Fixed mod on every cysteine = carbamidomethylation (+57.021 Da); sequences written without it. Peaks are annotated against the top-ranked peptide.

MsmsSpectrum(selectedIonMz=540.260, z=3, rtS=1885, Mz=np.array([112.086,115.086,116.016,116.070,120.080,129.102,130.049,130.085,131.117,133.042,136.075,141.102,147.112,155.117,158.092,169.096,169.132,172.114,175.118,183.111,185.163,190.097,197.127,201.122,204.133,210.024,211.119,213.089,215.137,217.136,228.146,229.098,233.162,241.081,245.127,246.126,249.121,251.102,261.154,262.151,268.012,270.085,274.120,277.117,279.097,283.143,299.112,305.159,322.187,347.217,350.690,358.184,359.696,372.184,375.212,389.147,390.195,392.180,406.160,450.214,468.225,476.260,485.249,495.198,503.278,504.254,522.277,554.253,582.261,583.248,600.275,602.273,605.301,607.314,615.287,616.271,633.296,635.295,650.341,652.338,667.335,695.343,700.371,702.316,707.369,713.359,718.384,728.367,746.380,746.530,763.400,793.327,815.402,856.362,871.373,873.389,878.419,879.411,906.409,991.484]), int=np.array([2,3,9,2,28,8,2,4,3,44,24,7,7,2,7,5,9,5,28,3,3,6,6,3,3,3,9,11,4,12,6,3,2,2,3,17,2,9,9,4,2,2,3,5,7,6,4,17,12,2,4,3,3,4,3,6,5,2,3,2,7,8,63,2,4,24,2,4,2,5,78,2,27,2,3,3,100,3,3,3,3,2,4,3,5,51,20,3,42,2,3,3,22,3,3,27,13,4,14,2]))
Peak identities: y1 +R = 175.118 | y2 +F = 322.187 | y3 +Y = 485.249 | y4 +D = 600.275 | y5 +I = 713.359 | y6 +C = 873.389 | b2 +AR = 228.146 | b3 +F = 375.212 | b4 +E = 504.254 | b5 +E = 633.296 | b6 +L = 746.380 | b7 +C = 906.409 | y1-NH3 = 158.092 | y2-NH3 = 305.159 | y3-NH3 = 468.225 | y4-H2O = 582.261 | y4-NH3 = 583.248 | y5-H2O = 695.343 | y6-NH3 = 856.362 | b2-NH3 = 211.119 | b3-NH3 = 358.184 | b5-H2O = 615.287 | b5-NH3 = 616.271 | b6-H2O = 728.367 | a3 = 347.217 | a4 = 476.260 | a5 = 605.301 | a6 = 718.384 | a7 = 878.419 | internal LC-CO = 246.126 | internal FE-CO = 249.121 | internal DY-CO = 251.102 | internal LC = 274.120 | internal FE = 277.117 | internal DY = 279.097 | internal CID = 389.147 | internal IDY = 392.180 | internal FEE = 406.160 | imm(R-NH3) = 112.086 | imm(F) = 120.080 | imm(C(cam)) = 133.042 | imm(Y) = 136.075
Rank 1: ARFEELCIDYFR, confident, 99%
Theoretical neutral mass: 1617.7610 Da
Intensity explained: 74%
Bonds covered: 10 of 11
Source protein: Heat shock 70 kDa protein (P11144)
Protein positions: 313-324
Species: Plasmodium falciparum
Neutral mass: 1617.758 Da
Order taken from the database: A1-R2

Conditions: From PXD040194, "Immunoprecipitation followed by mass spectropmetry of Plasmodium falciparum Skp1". Organism: Plasmodium falciparum 3D7. The proteins had been digested by trypsin. Run on Q Exactive HF, fragmented with HCD.